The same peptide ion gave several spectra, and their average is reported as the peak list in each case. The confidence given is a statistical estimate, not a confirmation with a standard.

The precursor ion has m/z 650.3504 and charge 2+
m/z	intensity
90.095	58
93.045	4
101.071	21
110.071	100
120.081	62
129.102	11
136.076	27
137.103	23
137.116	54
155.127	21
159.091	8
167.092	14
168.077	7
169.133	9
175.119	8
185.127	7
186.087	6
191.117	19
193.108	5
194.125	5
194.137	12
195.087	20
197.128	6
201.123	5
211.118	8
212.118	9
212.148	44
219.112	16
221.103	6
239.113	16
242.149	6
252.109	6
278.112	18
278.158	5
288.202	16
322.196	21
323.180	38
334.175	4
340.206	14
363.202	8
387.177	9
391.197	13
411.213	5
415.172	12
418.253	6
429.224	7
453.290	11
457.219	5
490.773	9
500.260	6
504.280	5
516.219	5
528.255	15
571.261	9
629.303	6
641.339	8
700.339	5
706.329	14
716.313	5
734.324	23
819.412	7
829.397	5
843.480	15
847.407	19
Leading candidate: FATHGGYLLQGK(+8.01) [99%]
Matched intensity: 74%
Protein: Bifunctional aldehyde-alcohol dehydrogenase AdhE (adhE, P0A9Q7)
Taxon: Escherichia coli
Peaks accounted for:
90.095	58	?
93.045	4	?
101.071	21	imm. Q
110.071	100	imm. H
120.081	62	imm. F
129.102	11	?
136.076	27	imm. Y
137.103	23	?
137.116	54	y1-H2O
155.127	21	y1
159.091	8	?
167.092	14	internal HG-CO
168.077	7	?
169.133	9	?
175.119	8	?
185.127	7	?
186.087	6	internal QG
191.117	19	a2
193.108	5	?
194.125	5	?
194.137	12	y2-H2O
195.087	20	internal HG
197.128	6	?
201.123	5	?
211.118	8	internal TH-CO
212.118	9	?
212.148	44	y2
219.112	16	b2
221.103	6	internal TH-H2O
239.113	16	internal TH
242.149	6	internal LQ
252.109	6	internal HGG
278.112	18	internal GGY
278.158	5	?
288.202	16	?
322.196	21	y3-H2O
323.180	38	y3-NH3
334.175	4	internal GYL
340.206	14	y3
363.202	8	?
387.177	9	?
391.197	13	internal GGYL
411.213	5	?
415.172	12	internal HGGY
418.253	6	?
429.224	7	a4
453.290	11	y4
457.219	5	b4
490.773	9	y9(2+)
500.260	6	?
504.280	5	?
516.219	5	?
528.255	15	?
571.261	9	b6
629.303	6	?
641.339	8	parent-H2O(2+)
700.339	5	?
706.329	14	a7
716.313	5	b7-H2O
734.324	23	b7
819.412	7	a8
829.397	5	b8-H2O
843.480	15	y8
847.407	19	b8

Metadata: Source organism: Escherichia coli. Ion dissociation was performed by HCD.